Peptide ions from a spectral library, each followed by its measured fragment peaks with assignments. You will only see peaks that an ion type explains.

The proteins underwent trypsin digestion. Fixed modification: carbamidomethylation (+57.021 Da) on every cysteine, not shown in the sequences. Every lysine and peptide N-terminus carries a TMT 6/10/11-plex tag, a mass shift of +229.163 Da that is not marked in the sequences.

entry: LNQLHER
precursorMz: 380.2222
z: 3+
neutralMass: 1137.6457
mz: [110.072, 112.087, 158.092, 175.119, 221.114, 230.170, 239.114, 249.098, 251.150, 267.109, 304.161, 315.259, 343.254, 424.193, 429.302, 441.220, 457.297, 554.305, 557.359, 568.330, 585.355]
intensity: [1000, 146, 151, 993, 207, 619, 70, 82, 98, 170, 393, 234, 567, 117, 151, 743, 749, 145, 240, 128, 361]
ann: ["immonium H", "immonium R-17", "y1-17", "y1", "y3(2+)", "tag ion", "internal-HE-28", "internal-HE-18", "internal-LH", "internal-HE", "y2", "a1", "b1", "y3-17", "a2", "y3", "b2", "y4", "a3", "b3-17", "b3"]
Probability correct: 0.99

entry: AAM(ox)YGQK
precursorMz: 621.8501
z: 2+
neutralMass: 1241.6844
mz: [136.076, 230.170, 273.212, 301.208, 344.250, 372.244, 376.276, 455.281, 487.309, 561.357, 589.850, 724.419, 807.457, 878.494]
intensity: [68, 597, 126, 152, 54, 122, 222, 97, 57, 99, 1000, 64, 86, 98]
ann: ["immonium Y", "tag ion", "a1", "b1", "a2", "b2", "y1", "b3-64", "y2-17", "y3", "prec-64(2+)", "y4", "y5-64", "y6-64"]
Probability correct: 0.99

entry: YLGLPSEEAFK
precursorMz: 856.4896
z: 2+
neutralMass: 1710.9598
mz: [120.081, 136.075, 230.170, 296.123, 314.134, 365.238, 376.275, 393.233, 443.174, 478.322, 506.316, 514.214, 523.343, 563.338, 594.380, 648.427, 676.421, 723.423, 852.467, 939.496, 989.547, 1018.537, 1036.549, 1118.598, 1149.626, 1189.630, 1206.651, 1319.737]
intensity: [31, 34, 1000, 33, 32, 256, 402, 552, 51, 94, 312, 43, 248, 919, 237, 322, 403, 114, 84, 78, 35, 39, 485, 59, 37, 50, 94, 77]
ann: ["immonium F", "immonium Y", "tag ion", "internal-PSE-18", "internal-PSE", "a1", "y1", "b1", "internal-PSEE", "a2", "b2", "internal-PSEEA", "y2", "b3", "y3", "a4", "b4", "y4", "y5", "y6", "b7", "y7-18", "y7", "b8", "y8", "b9", "y9", "y10"]
Probability correct: 0.99

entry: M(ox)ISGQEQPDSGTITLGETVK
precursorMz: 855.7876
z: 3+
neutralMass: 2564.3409
mz: [230.170, 300.119, 376.275, 475.343, 576.390, 577.320, 698.404, 705.434, 762.396, 762.460, 827.442, 875.536, 891.441, 955.503, 1019.500]
intensity: [491, 305, 1000, 335, 371, 205, 152, 204, 203, 823, 157, 209, 222, 484, 625]
ann: ["tag ion", "internal-PDS", "y1", "y2", "y3", "b3", "b5-64", "y4", "b5", "y5", "b6-64", "y6", "b6", "b7-64", "b7"]
Probability correct: 0.99